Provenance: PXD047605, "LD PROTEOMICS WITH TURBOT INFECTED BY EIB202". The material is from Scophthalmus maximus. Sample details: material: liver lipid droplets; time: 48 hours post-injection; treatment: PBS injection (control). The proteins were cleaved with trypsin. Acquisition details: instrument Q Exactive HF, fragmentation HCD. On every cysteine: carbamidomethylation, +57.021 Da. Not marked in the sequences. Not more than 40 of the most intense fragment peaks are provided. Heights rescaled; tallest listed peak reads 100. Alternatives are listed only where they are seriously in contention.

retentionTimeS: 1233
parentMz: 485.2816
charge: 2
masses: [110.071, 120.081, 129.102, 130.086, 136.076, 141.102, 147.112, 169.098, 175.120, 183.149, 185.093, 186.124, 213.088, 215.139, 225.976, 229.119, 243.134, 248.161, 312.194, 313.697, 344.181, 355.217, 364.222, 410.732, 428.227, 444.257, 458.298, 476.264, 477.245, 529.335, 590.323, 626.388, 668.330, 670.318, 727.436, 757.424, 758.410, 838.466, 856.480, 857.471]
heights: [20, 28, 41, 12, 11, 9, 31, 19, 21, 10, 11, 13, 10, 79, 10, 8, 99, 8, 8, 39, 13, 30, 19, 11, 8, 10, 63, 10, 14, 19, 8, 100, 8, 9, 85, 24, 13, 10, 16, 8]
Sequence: LETPAPLTK
Chance of being right: 0.90
Modified residues: none; Molecular formula: C44H76N10O14; Calculated mass: 968.5542 Da; Error: -5.8 ppm; Cleavages seen: 7 of 8
Peak labels:
147.112	y1
248.161	y2
458.298	y4
529.335	y5
626.388	y6
313.697	y6++
727.436	y7
364.222	y7++
856.480	y8
243.134	b2
344.181	b3
129.102	y1-H2O
130.086	y1-NH3
355.217	y7-H2O++
838.466	y8-H2O
215.139	a2
141.102	PA-CO internal
169.098	PA internal
312.194	PLT internal